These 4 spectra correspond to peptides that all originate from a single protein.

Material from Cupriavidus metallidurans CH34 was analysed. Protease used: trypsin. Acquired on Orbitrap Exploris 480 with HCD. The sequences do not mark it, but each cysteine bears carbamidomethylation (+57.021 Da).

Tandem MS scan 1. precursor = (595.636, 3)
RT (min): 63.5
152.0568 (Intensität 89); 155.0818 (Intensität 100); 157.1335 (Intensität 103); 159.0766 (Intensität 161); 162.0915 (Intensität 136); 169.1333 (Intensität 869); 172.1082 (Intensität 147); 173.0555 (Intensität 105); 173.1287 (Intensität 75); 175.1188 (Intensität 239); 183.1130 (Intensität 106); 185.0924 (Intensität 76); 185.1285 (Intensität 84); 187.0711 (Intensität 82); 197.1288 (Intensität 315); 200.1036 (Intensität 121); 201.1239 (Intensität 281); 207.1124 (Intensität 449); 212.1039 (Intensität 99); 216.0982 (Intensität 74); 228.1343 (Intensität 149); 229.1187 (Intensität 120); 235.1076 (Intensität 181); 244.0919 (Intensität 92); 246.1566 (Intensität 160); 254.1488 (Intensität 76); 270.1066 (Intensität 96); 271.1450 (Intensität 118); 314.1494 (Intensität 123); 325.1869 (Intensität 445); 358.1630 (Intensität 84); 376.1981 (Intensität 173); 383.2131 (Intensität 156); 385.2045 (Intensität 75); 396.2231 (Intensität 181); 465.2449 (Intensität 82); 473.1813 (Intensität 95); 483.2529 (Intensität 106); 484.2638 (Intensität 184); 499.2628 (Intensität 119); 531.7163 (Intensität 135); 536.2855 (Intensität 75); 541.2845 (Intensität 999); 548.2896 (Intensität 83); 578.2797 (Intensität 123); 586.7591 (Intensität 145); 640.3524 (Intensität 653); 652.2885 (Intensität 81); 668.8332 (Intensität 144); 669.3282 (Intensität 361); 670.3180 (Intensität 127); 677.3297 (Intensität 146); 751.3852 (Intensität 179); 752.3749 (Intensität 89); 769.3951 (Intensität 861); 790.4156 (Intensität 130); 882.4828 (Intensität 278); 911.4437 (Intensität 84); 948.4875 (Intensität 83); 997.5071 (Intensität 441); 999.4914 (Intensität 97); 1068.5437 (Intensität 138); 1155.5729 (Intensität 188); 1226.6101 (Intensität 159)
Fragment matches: 175.1188 is y1 +R, 246.1566 is y2 +A, 383.2131 is y3 +H, 484.2638 is y4 +T, 541.2845 is y5 +G, 271.1450 is y5²⁺, 640.3524 is y6 +V, 769.3951 is y7 +E, 385.2045 is y7²⁺, 882.4828 is y8 +L, 997.5071 is y9 +N[+0.9840], 499.2628 is y9²⁺, 1068.5437 is y10 +A, 1155.5729 is y11 +S, 1226.6101 is y12 +A, 235.1076 is b2 +FS, 751.3852 is y7-H2O, 752.3749 is y7-NH3, 376.1981 is y7-H2O²⁺, 668.8332 is y13-H2O²⁺, 669.3282 is y13-NH3²⁺, 314.1494 is b3-H2O, 999.4914 is b10-NH3, 207.1124 is a2, 159.0766 is int AS, 169.1333 is int PV-CO, 172.1082 is int QA-CO, 185.0924 is int SP, 187.0711 is int AN[+0.9840], 197.1288 is int PV, 200.1036 is int QA, 201.1239 is int N[+0.9840]L-CO, 228.1343 is int VQ, 229.1187 is int N[+0.9840]L, 325.1869 is int PVQ, 358.1630 is int N[+0.9840]LE, 396.2231 is int PVQA, 483.2529 is int PVQAS
Candidates, best first:
- FSPVQASAN[+0.9840]LEVGTHAR | 0.99

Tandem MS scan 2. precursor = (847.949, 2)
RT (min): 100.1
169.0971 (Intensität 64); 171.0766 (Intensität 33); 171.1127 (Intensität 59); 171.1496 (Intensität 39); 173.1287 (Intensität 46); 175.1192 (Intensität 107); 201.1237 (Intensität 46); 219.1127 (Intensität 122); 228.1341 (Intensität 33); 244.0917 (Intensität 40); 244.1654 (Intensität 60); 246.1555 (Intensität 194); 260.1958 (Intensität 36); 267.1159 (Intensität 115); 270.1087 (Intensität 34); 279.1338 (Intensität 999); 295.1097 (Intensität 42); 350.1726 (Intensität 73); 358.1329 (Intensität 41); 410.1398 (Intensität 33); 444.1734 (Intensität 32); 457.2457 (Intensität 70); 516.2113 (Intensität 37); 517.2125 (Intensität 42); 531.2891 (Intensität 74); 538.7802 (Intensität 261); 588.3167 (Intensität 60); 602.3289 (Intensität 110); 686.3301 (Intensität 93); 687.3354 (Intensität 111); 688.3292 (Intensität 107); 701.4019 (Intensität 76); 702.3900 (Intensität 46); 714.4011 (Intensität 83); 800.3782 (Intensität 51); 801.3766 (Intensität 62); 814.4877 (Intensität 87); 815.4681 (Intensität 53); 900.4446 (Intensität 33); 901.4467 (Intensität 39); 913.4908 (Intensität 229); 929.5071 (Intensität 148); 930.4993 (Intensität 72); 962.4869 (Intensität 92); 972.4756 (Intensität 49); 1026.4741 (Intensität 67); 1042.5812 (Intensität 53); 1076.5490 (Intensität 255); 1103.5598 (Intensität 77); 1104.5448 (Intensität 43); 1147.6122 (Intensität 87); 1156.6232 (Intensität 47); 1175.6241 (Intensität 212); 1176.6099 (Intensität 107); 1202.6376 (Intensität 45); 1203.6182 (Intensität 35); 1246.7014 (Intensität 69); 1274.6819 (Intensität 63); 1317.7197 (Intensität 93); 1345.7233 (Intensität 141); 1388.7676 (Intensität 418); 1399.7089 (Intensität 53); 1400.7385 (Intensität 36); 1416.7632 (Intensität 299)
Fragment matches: 279.1338 is y2 +PY, 350.1726 is y3 +A, 714.4011 is b6, 913.4908 is b8 +AQ, 457.2457 is b8²⁺, 1076.5490 is b9 +Y, 538.7802 is b9²⁺, 1175.6241 is b10 +V, 588.3167 is b10²⁺, 1274.6819 is b11 +V, 1345.7233 is b12 +A, 1416.7632 is b13 +A, 171.1496 is a2, 1246.7014 is a11, 1388.7676 is a13, 169.0971 is int AP, 171.1127 is int VA
Candidates, best first:
- VVFRPDAQYVVAAPY | 0.99

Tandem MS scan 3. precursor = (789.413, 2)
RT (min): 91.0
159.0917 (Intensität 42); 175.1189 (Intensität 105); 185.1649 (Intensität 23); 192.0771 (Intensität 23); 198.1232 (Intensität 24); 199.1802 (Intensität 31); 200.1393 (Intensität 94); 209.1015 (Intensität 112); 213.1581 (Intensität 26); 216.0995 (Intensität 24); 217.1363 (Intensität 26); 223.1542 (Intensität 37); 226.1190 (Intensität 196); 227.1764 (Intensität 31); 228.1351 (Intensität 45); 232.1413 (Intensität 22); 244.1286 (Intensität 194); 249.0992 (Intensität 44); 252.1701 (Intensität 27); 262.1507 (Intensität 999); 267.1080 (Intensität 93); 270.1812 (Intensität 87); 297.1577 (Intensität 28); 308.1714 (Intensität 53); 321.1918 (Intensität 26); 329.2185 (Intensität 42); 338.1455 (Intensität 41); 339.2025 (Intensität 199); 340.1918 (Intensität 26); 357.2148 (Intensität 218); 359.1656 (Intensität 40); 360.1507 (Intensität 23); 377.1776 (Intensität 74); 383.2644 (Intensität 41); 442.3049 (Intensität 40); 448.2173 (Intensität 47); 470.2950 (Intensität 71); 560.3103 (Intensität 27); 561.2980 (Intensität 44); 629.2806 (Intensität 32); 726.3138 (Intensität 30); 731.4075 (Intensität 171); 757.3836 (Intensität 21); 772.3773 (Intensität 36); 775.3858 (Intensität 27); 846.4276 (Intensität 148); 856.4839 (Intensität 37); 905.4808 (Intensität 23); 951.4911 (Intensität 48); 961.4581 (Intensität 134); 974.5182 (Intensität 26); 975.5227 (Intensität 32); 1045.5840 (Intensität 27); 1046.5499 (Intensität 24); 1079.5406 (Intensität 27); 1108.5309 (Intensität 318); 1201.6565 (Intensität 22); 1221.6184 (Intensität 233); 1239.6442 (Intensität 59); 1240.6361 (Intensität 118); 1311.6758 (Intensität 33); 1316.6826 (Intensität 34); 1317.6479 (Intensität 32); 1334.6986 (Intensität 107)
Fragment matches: 175.1189 is y1 +R, 262.1507 is y2 +S, 377.1776 is y3 +N[+0.9840], 448.2173 is y4 +A, 561.2980 is y5 +I, 731.4075 is y7 +GI, 846.4276 is y8 +D, 961.4581 is y9 +D, 1108.5309 is y10 +F, 1221.6184 is y11 +L, 1334.6986 is y12 +L, 244.1286 is b2 +DK, 357.2148 is b3 +L, 470.2950 is b4 +L, 1201.6565 is b11, 1316.6826 is b12 +N[+0.9840], 359.1656 is y3-H2O, 360.1507 is y3-NH3, 1317.6479 is y12-NH3, 226.1190 is b2-H2O, 339.2025 is b3-H2O, 340.1918 is b3-NH3, 329.2185 is a3, 442.3049 is a4, 199.1802 is int LL-CO, 227.1764 is int LL
Candidates, best first:
- DKLLFDDGIIAN[+0.9840]SR | 0.99

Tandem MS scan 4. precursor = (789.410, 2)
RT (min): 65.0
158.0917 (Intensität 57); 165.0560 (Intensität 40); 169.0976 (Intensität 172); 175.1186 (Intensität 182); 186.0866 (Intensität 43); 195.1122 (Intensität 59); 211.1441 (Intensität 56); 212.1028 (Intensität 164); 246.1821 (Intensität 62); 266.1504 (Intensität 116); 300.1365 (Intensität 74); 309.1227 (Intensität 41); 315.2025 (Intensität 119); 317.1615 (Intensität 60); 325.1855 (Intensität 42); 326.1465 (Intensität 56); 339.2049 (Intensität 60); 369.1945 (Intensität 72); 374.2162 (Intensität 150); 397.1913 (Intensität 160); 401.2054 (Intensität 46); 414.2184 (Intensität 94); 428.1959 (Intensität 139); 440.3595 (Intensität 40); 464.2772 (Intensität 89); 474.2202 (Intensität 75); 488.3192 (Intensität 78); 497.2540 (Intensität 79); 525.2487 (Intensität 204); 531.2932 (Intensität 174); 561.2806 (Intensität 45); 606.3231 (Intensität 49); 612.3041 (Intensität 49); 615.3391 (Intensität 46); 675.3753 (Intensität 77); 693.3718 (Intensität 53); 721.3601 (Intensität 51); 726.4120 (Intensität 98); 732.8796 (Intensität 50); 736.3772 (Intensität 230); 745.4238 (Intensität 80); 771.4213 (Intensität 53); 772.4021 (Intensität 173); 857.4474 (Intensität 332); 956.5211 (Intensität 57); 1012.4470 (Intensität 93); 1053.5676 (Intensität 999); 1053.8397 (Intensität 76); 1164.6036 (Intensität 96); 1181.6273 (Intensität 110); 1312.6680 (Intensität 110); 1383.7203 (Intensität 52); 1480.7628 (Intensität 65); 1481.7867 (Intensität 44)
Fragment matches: 175.1186 is y1 +R, 374.2162 is y3 +QA, 857.4474 is y8, 956.5211 is y9 +V, 1053.5676 is y10 +P, 1181.6273 is y11 +Q, 1312.6680 is y12 +M, 1383.7203 is y13 +A, 1480.7628 is y14 +P, 195.1122 is b2 +PP, 266.1504 is b3 +A, 397.1913 is b4 +M, 525.2487 is b5 +Q, 721.3601 is b7 +PV, 158.0917 is y1-NH3, 1164.6036 is y11-NH3, 369.1945 is a4, 497.2540 is a5, 693.3718 is a7, 169.0976 is int PA, 211.1441 is int PL, 300.1365 is int PAM, 325.1855 is int QPV, 428.1959 is int PAMQ
Candidates, best first:
- PPAMQPVPLSADQAR | 0.99

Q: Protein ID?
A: Heavy metal cation tricomponent efflux membrane fusion protein NimB (CzcB-like) (nimB, Q1LBD5).

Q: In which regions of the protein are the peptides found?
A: PPAMQPVPLSADQAR (30-44), FSPVQASANLEVGTHAR (50-66), VVFRPDAQYVVAAPY (67-81), DKLLFDDGIIANSR (134-147).

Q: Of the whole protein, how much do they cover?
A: They account for 61 of the protein's 366 residues (17%).